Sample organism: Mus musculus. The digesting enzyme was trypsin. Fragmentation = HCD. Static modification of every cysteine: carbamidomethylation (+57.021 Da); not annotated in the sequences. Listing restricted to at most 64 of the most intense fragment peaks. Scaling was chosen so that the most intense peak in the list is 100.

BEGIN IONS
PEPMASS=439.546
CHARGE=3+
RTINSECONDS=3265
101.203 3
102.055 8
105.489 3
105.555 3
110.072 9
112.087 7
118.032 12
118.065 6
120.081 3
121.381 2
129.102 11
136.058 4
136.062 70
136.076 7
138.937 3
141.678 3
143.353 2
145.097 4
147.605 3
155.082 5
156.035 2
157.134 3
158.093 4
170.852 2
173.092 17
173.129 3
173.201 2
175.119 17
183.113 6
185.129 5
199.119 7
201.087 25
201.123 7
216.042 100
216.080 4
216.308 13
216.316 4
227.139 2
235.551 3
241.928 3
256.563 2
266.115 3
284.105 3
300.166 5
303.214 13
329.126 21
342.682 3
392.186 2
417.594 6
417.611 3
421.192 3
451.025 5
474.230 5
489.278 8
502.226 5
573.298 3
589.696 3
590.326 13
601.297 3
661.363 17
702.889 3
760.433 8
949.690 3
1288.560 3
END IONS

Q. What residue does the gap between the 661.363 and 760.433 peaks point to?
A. Difference 99.070, in line with valine (V) (residue mass 99.068).

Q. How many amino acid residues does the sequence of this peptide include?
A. Number of residues: 11.

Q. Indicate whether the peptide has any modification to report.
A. Yes, the peptide carries phosphorylation on Y1.

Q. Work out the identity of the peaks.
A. {"imm E": 102.06, "imm R-NH3": 112.09, "imm Y": 136.08, "y1-NH3": 158.09, "y1": 175.12, "a1": 216.04, "y2": 303.21, "a2": 329.13, "y4": 489.28, "y5-NH3": 573.30, "y5": 590.33, "y6": 661.36, "y7": 760.43}

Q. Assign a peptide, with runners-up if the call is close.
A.
* Y(ph)LAEVATGEKR (very high)

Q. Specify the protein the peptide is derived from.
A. 14-3-3 protein gamma (Ywhag, P61982), residues 133 to 143.